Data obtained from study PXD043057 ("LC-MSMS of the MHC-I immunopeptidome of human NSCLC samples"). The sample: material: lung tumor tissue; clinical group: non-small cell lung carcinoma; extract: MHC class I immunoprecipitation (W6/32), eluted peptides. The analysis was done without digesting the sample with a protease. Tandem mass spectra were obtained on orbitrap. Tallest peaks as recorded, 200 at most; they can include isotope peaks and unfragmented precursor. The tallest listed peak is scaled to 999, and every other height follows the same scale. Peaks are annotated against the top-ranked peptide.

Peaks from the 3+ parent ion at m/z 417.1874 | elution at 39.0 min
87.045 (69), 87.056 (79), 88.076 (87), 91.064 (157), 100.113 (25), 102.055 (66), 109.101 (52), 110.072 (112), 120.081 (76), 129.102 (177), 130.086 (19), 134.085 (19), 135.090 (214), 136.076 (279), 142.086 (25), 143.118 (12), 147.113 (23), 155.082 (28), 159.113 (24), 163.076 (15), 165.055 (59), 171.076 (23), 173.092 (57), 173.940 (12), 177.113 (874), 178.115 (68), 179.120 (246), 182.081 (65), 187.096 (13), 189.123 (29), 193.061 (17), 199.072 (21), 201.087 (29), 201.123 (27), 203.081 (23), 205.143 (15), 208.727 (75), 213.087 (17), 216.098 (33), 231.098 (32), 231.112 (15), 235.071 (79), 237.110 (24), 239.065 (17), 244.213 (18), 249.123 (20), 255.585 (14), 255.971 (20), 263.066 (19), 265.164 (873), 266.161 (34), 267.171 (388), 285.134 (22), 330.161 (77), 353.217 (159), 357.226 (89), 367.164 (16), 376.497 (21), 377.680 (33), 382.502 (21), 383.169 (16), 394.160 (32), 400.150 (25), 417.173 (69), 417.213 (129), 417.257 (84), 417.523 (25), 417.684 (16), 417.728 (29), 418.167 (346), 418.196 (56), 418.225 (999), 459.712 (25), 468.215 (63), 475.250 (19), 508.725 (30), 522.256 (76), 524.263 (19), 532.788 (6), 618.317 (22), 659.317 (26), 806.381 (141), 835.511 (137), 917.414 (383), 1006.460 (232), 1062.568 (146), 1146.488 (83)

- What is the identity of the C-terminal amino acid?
  Tyrosine (Y).

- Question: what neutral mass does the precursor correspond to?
  1248.540 Da, which is the difference m/z − 1.00728 multiplied by 3.

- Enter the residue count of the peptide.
  10 residues.

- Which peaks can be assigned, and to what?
  y1 = 182.081 | y3 = 394.160 | y4 = 522.256 | y5 = 659.317 | y5++ = 330.161 | y6 = 806.381 | y7++ = 468.215 | y8 = 1006.460 | y7-H2O = 917.414 | a1 = 87.056 | a2 = 216.098 | immonium E = 102.055 | immonium H = 110.072 | immonium F = 120.081 | immonium Y = 136.076

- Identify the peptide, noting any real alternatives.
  {"NEAEFHKPDY": 0.99}

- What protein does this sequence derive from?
  Protein TANC1 (TANC1, Q9C0D5), residues 595 to 604; number of other genes with the same peptide: 1.